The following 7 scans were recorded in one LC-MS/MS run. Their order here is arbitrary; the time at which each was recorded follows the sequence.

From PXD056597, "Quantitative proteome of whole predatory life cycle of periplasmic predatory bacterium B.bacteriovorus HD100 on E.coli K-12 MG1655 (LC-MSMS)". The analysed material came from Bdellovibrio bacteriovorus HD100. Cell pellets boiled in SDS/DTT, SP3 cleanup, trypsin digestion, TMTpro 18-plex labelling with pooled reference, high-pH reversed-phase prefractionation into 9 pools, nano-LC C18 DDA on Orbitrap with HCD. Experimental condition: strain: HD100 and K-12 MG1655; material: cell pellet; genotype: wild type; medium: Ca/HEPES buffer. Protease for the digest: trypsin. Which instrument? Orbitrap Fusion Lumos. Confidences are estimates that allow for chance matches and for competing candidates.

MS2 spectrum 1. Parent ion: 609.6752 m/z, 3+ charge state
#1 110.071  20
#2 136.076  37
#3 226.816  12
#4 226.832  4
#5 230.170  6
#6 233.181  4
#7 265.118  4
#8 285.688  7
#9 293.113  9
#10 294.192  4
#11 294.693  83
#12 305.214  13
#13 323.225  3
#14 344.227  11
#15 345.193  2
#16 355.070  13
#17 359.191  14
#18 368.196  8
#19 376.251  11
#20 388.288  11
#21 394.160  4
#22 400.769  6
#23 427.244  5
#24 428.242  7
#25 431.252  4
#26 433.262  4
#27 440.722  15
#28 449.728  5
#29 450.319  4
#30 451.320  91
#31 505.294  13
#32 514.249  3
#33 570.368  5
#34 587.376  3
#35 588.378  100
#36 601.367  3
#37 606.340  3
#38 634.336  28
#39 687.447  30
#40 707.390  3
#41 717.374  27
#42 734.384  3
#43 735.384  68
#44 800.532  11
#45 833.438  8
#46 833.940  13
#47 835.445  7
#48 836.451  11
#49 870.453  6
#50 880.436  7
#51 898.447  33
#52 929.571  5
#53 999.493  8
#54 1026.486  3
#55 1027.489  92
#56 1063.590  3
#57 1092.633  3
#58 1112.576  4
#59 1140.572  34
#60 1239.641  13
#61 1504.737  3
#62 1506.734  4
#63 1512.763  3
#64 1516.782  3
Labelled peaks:
mz,ion
451.320,y1 +K[+304.2071]
588.378,y2 +H
294.693,y2++
687.447,y3 +V
344.227,y3++
800.532,y4 +L
400.769,y4++
929.571,y5 +E
1092.633,y6 +Y
376.251,b1 +[+304.2071]-A
505.294,b2 +E
634.336,b3 +E
735.384,b4 +T
898.447,b5 +Y
1027.489,b6 +E
1140.572,b7 +L
1239.641,b8 +V
570.368,y2-H2O
717.374,b4-H2O
880.436,b5-H2O
606.340,a3
707.390,a4
870.453,a5
999.493,a6
1112.576,a7
265.118,int(TY)
293.113,int(YE)
394.160,int(ETY)
110.071,imm(H)
136.076,imm(Y)
305.214,tag ion
Sequence: [+304.2071]-AEETYELVHK[+304.2071]
Est. probability: 0.99
Elution time: 56.1 minutes

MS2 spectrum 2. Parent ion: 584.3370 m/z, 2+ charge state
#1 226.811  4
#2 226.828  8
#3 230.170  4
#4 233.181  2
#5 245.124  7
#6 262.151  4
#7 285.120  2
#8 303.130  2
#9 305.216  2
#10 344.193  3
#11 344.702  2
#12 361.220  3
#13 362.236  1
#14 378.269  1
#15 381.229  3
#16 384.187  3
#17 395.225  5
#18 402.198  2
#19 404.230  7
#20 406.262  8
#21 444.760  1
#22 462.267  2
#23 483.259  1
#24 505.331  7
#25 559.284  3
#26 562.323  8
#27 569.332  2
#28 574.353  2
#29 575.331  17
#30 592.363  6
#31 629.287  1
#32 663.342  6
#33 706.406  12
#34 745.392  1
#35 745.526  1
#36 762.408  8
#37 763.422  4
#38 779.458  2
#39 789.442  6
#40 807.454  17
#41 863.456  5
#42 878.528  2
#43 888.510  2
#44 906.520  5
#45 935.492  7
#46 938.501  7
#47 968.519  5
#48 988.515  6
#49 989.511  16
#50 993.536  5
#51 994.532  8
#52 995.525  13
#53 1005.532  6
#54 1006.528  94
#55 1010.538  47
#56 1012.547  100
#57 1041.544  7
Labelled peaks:
mz,ion
262.151,y2 +SR
361.220,y3 +V
462.267,y4 +T
663.342,y6 +SN
762.408,y7 +V
406.262,b1 +[+304.2071]-T
505.331,b2 +V
592.363,b3 +S
706.406,b4 +N
807.454,b5 +T
906.520,b6 +V
245.124,y2-NH3
344.193,y3-NH3
559.284,y5-NH3
574.353,b3-H2O
789.442,b5-H2O
888.510,b6-H2O
378.269,a1
779.458,a5
878.528,a6
575.331,prec-H2O++
285.120,int(SNT-H2O)
303.130,int(SNT)
402.198,int(VSNT)
305.216,tag ion
Sequence: [+304.2071]-TVSNTVSR
Est. probability: 0.99
Elution time: 30.3 minutes

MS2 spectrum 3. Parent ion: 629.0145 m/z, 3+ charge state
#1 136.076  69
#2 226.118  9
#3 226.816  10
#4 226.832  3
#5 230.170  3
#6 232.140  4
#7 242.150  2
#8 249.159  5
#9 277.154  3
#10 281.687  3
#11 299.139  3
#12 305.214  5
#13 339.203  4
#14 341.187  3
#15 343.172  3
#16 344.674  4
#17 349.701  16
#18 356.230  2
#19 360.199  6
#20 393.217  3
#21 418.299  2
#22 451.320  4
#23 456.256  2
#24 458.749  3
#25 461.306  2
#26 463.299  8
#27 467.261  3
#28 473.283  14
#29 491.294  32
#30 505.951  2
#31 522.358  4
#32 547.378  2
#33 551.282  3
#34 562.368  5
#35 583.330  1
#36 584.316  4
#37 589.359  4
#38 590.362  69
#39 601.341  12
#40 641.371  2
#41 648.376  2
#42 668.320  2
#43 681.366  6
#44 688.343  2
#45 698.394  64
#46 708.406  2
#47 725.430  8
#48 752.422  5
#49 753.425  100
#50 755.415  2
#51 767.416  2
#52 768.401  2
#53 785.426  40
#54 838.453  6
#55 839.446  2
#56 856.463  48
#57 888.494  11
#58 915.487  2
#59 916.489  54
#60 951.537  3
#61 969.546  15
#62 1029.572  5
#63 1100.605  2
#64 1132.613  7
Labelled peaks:
mz,ion
232.140,y2 +GR
360.199,y3 +Q
473.283,y4 +L
601.341,y5 +Q
698.394,y6 +P
349.701,y6++
785.426,y7 +S
393.217,y7++
856.463,y8 +A
969.546,y9 +L
1132.613,y10 +Y
491.294,b1 +[+304.2071]-W
590.362,b2 +V
753.425,b3 +Y
916.489,b4 +Y
1029.572,b5 +L
1100.605,b6 +A
343.172,y3-NH3
456.256,y4-NH3
584.316,y5-NH3
681.366,y6-NH3
341.187,y6-NH3++
767.416,y7-H2O
768.401,y7-NH3
838.453,y8-H2O
951.537,y9-H2O
463.299,a1
562.368,a2
725.430,a3
888.494,a4
226.118,int(PQ)
242.150,int(QL)
249.159,int(YL-CO)
277.154,int(YL)
339.203,int(PQL)
467.261,int(PQLQ)
136.076,imm(Y)
305.214,tag ion
Sequence: [+304.2071]-WVYYLASPQLQGR
Est. probability: 0.99
Elution time: 84.4 minutes

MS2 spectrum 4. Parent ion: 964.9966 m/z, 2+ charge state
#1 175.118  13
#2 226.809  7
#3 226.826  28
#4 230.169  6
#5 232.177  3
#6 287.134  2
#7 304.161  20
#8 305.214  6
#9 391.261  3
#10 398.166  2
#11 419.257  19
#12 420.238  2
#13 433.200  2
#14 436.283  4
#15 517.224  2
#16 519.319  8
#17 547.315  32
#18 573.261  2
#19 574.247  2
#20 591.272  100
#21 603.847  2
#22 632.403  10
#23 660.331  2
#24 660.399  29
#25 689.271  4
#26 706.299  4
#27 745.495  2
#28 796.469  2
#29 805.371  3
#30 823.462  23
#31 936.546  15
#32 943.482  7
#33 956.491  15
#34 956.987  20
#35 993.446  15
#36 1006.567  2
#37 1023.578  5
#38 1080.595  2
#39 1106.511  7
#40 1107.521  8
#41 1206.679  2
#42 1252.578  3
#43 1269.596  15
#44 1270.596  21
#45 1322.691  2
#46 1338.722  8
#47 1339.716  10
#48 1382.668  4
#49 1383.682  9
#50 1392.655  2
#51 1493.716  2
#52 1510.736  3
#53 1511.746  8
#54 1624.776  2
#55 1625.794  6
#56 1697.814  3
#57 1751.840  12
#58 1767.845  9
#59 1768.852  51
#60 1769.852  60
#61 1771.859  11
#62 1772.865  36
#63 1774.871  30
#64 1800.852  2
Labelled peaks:
mz,ion
175.118,y1 +R
304.161,y2 +E
433.200,y3 +E
591.272,y5 +GT
706.299,y6 +D
805.371,y7 +V
993.446,y9 +ST
1269.596,y11 +YI
1382.668,y12 +I
1510.736,y13 +Q
419.257,b1 +[+304.2071]-N
547.315,b2 +Q
660.399,b3 +I
823.462,b4 +Y
936.546,b5 +I
1023.578,b6 +S
1338.722,b9 +TVD
287.134,y2-NH3
517.224,y4-NH3
573.261,y5-H2O
574.247,y5-NH3
689.271,y6-NH3
1252.578,y11-NH3
1493.716,y13-NH3
391.261,a1
519.319,a2
632.403,a3
956.491,prec-NH3++
305.214,tag ion
956.987,prec-NH3++ isotope
1270.596,y11 isotope
1339.716,b9 isotope
Sequence: [+304.2071]-NQIYISTVDGTEER
Est. probability: 0.99
Elution time: 56.7 minutes

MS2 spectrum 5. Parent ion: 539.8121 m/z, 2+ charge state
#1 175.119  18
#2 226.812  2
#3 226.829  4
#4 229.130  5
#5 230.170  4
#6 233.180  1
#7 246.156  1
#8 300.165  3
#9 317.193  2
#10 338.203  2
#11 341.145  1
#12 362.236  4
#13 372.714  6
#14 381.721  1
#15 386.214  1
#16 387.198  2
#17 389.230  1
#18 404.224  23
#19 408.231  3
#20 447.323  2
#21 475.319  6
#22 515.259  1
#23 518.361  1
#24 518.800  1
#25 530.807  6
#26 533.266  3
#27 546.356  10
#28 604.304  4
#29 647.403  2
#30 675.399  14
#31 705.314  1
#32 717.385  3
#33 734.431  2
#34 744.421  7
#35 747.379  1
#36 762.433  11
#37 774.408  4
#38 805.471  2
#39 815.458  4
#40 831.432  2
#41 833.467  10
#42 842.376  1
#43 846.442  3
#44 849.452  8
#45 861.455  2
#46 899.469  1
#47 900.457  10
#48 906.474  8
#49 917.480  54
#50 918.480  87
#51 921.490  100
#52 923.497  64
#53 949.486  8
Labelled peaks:
mz,ion
175.119,y1 +R
246.156,y2 +A
317.193,y3 +A
404.224,y4 +S
533.266,y5 +E
604.304,y6 +A
717.385,y7 +L
362.236,b1 +[+304.2071]-G
475.319,b2 +L
546.356,b3 +A
675.399,b4 +E
762.433,b5 +S
833.467,b6 +A
229.130,y2-NH3
300.165,y3-NH3
386.214,y4-H2O
387.198,y4-NH3
515.259,y5-H2O
744.421,b5-H2O
815.458,b6-H2O
447.323,a2
518.361,a3
647.403,a4
734.431,a5
805.471,a6
530.807,prec-H2O++
Sequence: [+304.2071]-GLAESAAR
Est. probability: 0.99
Elution time: 35.3 minutes

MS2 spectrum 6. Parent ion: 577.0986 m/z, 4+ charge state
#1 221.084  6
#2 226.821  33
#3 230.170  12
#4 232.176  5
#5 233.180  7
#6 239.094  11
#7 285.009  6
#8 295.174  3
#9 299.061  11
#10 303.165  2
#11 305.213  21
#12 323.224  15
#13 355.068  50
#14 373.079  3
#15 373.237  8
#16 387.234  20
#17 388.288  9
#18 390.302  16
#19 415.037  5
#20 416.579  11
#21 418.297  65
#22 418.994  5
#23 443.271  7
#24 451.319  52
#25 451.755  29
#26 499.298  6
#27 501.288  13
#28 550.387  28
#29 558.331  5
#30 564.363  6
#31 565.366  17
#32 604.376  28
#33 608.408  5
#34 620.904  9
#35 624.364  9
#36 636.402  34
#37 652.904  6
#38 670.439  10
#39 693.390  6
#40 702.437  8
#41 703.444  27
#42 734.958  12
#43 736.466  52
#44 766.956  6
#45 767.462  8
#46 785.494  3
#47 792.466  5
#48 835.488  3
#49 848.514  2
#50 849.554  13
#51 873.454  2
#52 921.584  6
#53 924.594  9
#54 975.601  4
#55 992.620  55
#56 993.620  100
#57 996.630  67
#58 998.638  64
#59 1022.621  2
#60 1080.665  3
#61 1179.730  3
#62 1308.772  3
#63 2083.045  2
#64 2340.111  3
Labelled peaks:
mz,ion
499.298,y4
652.904,y8++
702.437,y9++ +V
766.956,y10++ +E
835.488,y11++ +H
418.297,b1 +[+304.2071]-I
565.366,b2 +F
636.402,b3 +A
387.234,b4++ +H
451.755,b5++ +E
501.288,b6++ +V
620.904,y8-CH4SO++
670.439,y9-CH4SO++
734.958,y10-CH4SO++
390.302,a1
608.408,a3
305.213,tag ion
767.462,y10++ isotope
Sequence: [+304.2071]-IFAHEVLLM[+15.9949]K[+304.2071]PQVR
Est. probability: 0.99
Elution time: 70.5 minutes

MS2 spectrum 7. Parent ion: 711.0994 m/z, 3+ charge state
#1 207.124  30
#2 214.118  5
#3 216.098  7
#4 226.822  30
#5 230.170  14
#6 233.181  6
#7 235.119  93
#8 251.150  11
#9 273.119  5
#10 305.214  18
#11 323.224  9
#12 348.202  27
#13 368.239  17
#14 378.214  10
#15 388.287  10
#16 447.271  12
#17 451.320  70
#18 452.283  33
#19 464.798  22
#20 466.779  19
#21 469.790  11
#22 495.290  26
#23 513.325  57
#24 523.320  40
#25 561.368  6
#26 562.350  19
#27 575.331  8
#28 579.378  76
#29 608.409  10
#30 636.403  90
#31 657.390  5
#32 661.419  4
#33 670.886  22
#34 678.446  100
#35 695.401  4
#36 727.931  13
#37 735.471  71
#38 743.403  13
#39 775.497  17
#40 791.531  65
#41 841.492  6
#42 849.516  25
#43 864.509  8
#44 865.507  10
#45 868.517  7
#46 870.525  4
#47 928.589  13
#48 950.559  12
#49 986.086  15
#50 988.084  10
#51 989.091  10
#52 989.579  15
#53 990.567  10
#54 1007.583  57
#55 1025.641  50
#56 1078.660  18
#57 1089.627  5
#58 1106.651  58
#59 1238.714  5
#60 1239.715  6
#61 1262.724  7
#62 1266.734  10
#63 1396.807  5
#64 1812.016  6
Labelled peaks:
mz,ion
451.320,y1 +K[+304.2071]
579.378,y2 +Q
678.446,y3 +V
791.531,y4 +L
928.589,y5 +H
464.798,y5++
1025.641,y6 +P
513.325,y6++
452.283,b1 +[+304.2071]-F
523.320,b2 +A
636.403,b3 +L
735.471,b4 +V
849.516,b5 +N
950.559,b6 +T
1007.583,b7 +G
1106.651,b8 +V
670.886,b10++ +PH
561.368,y2-H2O
562.350,y2-NH3
661.419,y3-NH3
989.579,b7-H2O
1089.627,b8-NH3
608.409,a3
1078.660,a8
207.124,int(PH-CO)
214.118,int(VN)
216.098,int(NT)
235.119,int(PH)
251.150,int(HL)
273.119,int(NTG)
348.202,int(PHL)
447.271,int(VPHL)
575.331,int(PHLVQ)
305.214,tag ion
Sequence: [+304.2071]-FALVNTGVPHLVQK[+304.2071]
Est. probability: 0.99
Elution time: 77.6 minutes